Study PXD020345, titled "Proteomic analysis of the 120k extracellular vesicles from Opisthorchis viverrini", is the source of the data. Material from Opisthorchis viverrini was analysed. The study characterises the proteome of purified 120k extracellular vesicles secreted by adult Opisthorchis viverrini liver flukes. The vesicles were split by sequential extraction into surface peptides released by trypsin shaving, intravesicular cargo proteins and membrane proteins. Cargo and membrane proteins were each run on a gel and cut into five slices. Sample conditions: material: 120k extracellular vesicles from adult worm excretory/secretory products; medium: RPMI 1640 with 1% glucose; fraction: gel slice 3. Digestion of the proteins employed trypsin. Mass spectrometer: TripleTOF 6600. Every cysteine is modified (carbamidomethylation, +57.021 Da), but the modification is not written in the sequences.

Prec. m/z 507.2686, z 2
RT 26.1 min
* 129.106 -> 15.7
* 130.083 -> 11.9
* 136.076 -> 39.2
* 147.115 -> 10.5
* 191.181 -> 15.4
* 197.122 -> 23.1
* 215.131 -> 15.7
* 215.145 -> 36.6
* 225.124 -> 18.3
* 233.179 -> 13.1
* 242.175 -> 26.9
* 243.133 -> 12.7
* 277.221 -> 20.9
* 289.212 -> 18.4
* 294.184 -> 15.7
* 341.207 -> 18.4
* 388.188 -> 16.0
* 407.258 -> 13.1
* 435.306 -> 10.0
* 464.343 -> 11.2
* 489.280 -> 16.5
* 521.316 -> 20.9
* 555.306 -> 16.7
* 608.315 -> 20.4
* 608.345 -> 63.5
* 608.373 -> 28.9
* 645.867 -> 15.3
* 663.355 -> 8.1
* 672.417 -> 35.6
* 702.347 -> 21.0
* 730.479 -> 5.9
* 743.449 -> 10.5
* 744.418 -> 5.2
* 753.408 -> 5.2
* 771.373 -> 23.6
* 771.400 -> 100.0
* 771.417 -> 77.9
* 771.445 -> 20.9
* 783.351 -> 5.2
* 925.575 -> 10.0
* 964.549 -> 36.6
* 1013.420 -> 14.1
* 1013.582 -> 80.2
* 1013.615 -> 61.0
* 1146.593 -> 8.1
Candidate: EIYSNIFK (99%)
Modified residues: none | Formula: C48H72N10O14 | Precursor mass error: -0.3 ppm | Backbone bonds with an ion: 6 of 7 | Residues whose order the peaks leave open: E1-I2
Fragment ions: {"y(1)": 147.115, "y(2)": 294.184, "y(3)": 407.258, "y(4)": 521.316, "y(5)": 608.345, "y(6)": 771.400, "b(2)": 243.133, "y(6)-18": 753.408, "b(2)-18": 225.124, "b(3)-18": 388.188, "b(6)-18": 702.347, "immonium Y": 136.076}